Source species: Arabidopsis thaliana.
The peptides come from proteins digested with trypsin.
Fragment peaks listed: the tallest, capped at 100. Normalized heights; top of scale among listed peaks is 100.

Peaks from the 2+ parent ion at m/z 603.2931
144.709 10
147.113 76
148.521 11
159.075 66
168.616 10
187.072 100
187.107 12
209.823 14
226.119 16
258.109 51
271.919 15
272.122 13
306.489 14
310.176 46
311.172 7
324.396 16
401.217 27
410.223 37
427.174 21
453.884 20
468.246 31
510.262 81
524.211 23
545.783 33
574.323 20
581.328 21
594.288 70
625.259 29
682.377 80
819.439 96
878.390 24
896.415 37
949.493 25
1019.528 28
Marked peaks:
ion	m/z
y1	147.113
y2	310.176
y4	468.246
y5	581.328
y6	682.377
y7	819.439
y7²⁺	410.223
y9	1019.528
y9²⁺	510.262
y10²⁺	545.783
b2	187.072
b3	258.109
b5	524.211
b6	625.259
b9	896.415
y7-H2O²⁺	401.217
a2	159.075
precursor-H2O²⁺	594.288
int. AAE	272.122
Candidate: DAAEHTLSAYK
Conf.: 99%
Modifications: none
Chemical formula: C52H80N14O19
Protein: GRF2 (AXX17_At1g72930, A0A178WBI7)
Location: 146-156
Protein's organism: Arabidopsis thaliana
Neutral mass: 1204.572 Da